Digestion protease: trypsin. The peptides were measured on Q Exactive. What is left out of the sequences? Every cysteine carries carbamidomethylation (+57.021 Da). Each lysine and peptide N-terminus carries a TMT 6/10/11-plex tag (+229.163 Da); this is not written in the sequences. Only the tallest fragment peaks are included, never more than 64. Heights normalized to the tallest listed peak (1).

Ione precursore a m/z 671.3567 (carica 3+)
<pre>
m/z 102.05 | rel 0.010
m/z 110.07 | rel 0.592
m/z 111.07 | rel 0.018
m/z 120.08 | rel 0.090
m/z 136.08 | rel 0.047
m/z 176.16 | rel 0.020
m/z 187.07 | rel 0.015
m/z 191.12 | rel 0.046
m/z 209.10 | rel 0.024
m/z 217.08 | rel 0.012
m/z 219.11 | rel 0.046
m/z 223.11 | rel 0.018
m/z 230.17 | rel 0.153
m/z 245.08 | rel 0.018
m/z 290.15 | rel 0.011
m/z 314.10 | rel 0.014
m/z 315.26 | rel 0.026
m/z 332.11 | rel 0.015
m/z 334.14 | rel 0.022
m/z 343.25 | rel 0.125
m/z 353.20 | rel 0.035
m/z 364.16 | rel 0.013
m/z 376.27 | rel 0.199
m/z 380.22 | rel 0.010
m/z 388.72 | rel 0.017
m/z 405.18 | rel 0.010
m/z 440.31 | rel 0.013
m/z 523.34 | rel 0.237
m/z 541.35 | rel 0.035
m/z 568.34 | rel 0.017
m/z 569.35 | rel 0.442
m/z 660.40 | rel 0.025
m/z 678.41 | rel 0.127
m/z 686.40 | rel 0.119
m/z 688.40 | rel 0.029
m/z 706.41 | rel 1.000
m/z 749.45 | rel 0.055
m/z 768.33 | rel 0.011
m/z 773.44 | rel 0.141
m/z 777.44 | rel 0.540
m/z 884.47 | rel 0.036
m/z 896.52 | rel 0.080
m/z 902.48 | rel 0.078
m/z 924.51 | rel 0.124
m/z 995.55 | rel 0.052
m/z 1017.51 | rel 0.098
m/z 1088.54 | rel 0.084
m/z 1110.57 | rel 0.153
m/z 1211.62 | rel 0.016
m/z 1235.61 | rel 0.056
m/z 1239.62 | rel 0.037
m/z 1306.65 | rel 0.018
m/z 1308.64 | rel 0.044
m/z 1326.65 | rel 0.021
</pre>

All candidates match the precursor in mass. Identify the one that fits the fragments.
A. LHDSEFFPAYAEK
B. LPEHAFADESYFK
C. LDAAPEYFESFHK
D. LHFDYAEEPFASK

B, i.e. LPEHAFADESYFK. A count of matched b and y ions gives 2 for A, 19 for B, 3 for C and 2 for D.

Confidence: 99%
Identified fragments: 706.41 is b4, 110.07 is imm(H), 777.44 is b5, 569.35 is b3, 523.34 is y2, 376.27 is y1, 1110.57 is b8, 230.17 is tag ion, 773.44 is y4, 678.41 is a4, 343.25 is b1, 924.51 is b6, 686.40 is y3, 1017.51 is y6, 120.08 is imm(F), 1088.54 is y7, 896.52 is a6, 902.48 is y5, 1235.61 is y8, 749.45 is a5, 995.55 is b7, 136.08 is imm(Y), 219.11 is int. AF, 191.12 is int. AF-CO, 1308.64 is b10-H2O, 1239.62 is b9, 884.47 is y5-H2O, 541.35 is a3, 688.40 is b4-H2O, 315.26 is a1, 209.10 is int. HA, 334.14 is int. FAD, 1326.65 is b10, 1306.65 is y9, 111.07 is imm(H) M+1, 245.08 is int. DE, 1211.62 is a9, 332.11 is int. DES, 187.07 is int. AD, 314.10 is int. DES-H2O, 440.31 is b2, 364.16 is int. PEH, 217.08 is int. ES, 290.15 is int. AFA, 380.22 is b5-H2O 2+, 102.05 is imm(E), 405.18 is int. AFAD